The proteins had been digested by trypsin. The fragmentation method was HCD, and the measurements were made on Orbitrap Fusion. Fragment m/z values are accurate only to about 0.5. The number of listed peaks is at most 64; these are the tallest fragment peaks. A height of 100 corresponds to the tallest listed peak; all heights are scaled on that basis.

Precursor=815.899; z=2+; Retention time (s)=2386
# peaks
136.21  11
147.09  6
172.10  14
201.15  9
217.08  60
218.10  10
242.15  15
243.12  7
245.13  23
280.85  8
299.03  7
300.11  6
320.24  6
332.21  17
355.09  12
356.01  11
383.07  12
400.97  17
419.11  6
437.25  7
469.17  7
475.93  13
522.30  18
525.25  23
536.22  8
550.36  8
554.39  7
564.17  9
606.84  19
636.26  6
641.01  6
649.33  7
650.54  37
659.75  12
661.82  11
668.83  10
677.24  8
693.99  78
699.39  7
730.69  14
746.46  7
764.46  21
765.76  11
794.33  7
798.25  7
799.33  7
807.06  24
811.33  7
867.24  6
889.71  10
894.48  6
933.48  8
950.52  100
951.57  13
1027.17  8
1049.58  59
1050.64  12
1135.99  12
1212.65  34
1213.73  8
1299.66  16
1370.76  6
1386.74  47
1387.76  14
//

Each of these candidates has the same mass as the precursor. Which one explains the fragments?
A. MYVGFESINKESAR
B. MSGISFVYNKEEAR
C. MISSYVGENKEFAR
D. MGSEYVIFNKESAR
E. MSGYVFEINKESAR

Option: C; peptide: MISSYVGENKEFAR. Matched b and y fragment ions: 2 for A, 3 for B, 16 for C, 1 for D and 1 for E.

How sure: very strong, 99%
Peak labels:
950.52: y8
693.99: y12^2+
217.08: a2
1049.58: y9
1386.74: y12
650.54: y5 or y11^2+
1212.65: y10
807.06: prec-H2O^2+
525.25: y9^2+
245.13: b2
764.46: y6
606.84: y10^2+
522.30: y4
332.21: b3
1299.66: y11
1387.76: y12 isotope
951.57: y8 isotope
475.93: y8^2+
1050.64: y9 isotope
136.21: imm Y
564.17: b5-H2O
933.48: y8-NH3
1213.73: y10 isotope
554.39: a5
746.46: y6-H2O
419.11: b4